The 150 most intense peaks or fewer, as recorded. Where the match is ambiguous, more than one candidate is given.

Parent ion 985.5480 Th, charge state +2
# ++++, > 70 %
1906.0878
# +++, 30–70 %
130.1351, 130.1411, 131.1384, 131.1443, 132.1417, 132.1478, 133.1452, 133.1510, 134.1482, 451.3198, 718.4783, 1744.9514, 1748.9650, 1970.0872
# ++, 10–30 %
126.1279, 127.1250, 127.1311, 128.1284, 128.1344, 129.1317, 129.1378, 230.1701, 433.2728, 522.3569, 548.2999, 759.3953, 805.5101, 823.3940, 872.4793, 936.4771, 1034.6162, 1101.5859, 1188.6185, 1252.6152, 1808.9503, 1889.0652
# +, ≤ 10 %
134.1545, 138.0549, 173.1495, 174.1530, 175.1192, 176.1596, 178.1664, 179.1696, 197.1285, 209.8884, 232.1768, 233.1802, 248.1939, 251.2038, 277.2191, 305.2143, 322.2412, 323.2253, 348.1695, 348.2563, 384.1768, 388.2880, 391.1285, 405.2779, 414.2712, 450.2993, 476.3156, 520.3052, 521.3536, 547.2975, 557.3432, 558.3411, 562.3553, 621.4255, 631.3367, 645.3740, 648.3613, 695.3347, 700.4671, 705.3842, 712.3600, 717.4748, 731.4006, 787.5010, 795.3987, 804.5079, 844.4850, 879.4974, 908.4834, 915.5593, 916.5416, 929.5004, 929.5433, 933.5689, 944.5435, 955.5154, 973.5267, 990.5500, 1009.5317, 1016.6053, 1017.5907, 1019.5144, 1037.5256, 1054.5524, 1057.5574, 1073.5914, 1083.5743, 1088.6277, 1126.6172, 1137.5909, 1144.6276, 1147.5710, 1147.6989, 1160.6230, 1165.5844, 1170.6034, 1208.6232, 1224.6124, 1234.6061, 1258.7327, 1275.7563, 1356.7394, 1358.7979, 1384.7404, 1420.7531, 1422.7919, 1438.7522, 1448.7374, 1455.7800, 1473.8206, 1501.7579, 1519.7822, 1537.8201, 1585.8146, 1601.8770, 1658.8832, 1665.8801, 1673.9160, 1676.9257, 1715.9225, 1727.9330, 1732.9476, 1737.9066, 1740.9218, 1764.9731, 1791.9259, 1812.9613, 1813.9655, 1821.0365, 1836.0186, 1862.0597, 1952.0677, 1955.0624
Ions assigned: 451.3198 = y1, 522.3569 = y2, 621.4255 = y3, 718.4783 = y4, 805.5101 = y5, 933.5689 = y6, 1034.6162 = y7, 1147.6989 = y8, 1275.7563 = y9, 1422.7919 = y10, 1537.8201 = y11, 433.2728 = b1, 548.2999 = b2, 695.3347 = b3, 823.3940 = b4, 936.4771 = b5, 1037.5256 = b6, 1165.5844 = b7, 1252.6152 = b8, 1448.7374 = b10, 1519.7822 = b11, 700.4671 = y4-H2O, 787.5010 = y5-H2O, 915.5593 = y6-H2O, 916.5416 = y6-NH3, 1016.6053 = y7-H2O, 1017.5907 = y7-NH3, 1258.7327 = y9-NH3, 1358.7979 = y10-CH4SO, 1473.8206 = y11-CH4SO, 631.3367 = b3-CH4SO, 759.3953 = b4-CH4SO, 872.4793 = b5-CH4SO, 973.5267 = b6-CH4SO, 1019.5144 = b6-H2O, 1101.5859 = b7-CH4SO, 1147.5710 = b7-H2O, 1188.6185 = b8-CH4SO, 1234.6061 = b8-H2O, 1384.7404 = b10-CH4SO, 1455.7800 = b11-CH4SO, 1501.7579 = b11-H2O, 405.2779 = a1, 520.3052 = a2, 795.3987 = a4, 908.4834 = a5, 1009.5317 = a6, 1137.5909 = a7, 1970.0872 = precursor, 391.1285 = DM(+15.99)Q internal, 305.2143 = tag ion, 126.1279 = reporter, 127.1250 = reporter, 127.1311 = reporter, 128.1284 = reporter, 128.1344 = reporter, 129.1317 = reporter, 129.1378 = reporter, 130.1351 = reporter, 130.1411 = reporter, 131.1384 = reporter, 131.1443 = reporter, 132.1417 = reporter, 132.1478 = reporter, 133.1452 = reporter, 133.1510 = reporter, 134.1482 = reporter, 134.1545 = reporter
Sequence: (+304.21)-QDM(+15.99)QLTQSPVAK(+304.21) (99%)
Elemental formula: C72[13C]14H146N18[15N]4O27S
Calculated mass: 1969.0800 Da
Explained intensity: 74%
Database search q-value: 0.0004
Protein match: A-kinase anchor protein 2 isoform X4 (LOC103057419, A0A9F2PND9)
Position in protein: 1186-1197
Organism: Python bivittatus
Precursor neutral mass: 1969.081 Da
Residues the ladder does not order: none

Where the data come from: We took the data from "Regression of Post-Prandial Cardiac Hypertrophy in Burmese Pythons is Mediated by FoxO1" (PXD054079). Source organism: Python bivittatus. Protease used: trypsin. Acquisition was done on Q Exactive HF-X. The software merged each recognised isotope cluster into one peak at charge 1.